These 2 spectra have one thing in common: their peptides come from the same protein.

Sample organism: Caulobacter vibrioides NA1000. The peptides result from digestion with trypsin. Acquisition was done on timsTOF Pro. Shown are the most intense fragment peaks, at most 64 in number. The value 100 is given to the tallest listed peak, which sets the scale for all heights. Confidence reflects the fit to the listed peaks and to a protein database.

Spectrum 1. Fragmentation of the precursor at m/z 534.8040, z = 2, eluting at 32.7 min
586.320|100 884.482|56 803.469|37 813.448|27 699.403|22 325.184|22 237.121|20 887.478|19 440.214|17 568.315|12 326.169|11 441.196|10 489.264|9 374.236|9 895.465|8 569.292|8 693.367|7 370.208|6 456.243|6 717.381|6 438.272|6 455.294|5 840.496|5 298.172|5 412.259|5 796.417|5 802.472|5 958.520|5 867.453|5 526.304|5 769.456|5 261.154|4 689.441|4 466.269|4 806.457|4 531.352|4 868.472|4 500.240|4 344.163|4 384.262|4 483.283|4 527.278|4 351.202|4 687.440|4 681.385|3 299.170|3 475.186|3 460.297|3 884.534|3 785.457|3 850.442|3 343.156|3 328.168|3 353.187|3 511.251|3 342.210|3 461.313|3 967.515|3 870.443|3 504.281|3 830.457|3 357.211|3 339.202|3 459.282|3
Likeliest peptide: ALANLPDINK
Confidence: 99%
Marked peaks: 261.154 = y2, 374.236 = y3, 489.264 = y4, 586.320 = y5, 699.403 = y6, 813.448 = y7, 884.482 = y8, 370.208 = b4, 483.283 = b5, 357.211 = y3-NH3, 568.315 = y5-H2O, 569.292 = y5-NH3, 681.385 = y6-H2O, 796.417 = y7-NH3, 867.453 = y8-NH3, 353.187 = b4-NH3, 466.269 = b5-NH3, 455.294 = a5, 299.170 = internal LAN, 325.184 = internal NLP, 326.169 = internal LPD, 440.214 = internal NLPD

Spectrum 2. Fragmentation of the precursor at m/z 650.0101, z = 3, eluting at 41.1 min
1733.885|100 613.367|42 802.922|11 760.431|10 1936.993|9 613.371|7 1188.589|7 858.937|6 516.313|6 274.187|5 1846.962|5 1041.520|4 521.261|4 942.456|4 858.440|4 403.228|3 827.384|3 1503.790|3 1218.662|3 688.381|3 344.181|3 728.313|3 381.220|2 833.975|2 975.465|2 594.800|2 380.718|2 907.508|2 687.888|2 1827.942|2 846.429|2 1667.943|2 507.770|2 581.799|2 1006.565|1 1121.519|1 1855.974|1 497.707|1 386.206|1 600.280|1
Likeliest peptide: TIETERPDVFFPIEVR
Confidence: 99%
Marked peaks: 274.187 = y2, 403.228 = y3, 516.313 = y4, 613.367 = y5, 760.431 = y6, 380.718 = y6++, 907.508 = y7, 1006.565 = y8, 1218.662 = y10, 687.888 = y11++, 1503.790 = y12, 802.922 = y13++, 1733.885 = y14, 1846.962 = y15, 344.181 = b3, 942.456 = b8, 1041.520 = b9, 521.261 = b9++, 1188.589 = b10, 594.800 = b10++, 386.206 = y3-NH3, 858.440 = y14-H2O++, 858.937 = y14-NH3++

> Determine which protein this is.
FAD-linked oxidoreductase (CCNA_01277, A0A0H3C651).

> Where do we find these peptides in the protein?
ALANLPDINK (141-150), TIETERPDVFFPIEVR (357-372).

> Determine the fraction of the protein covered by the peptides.
Together they cover 26 out of 468 residues (6%).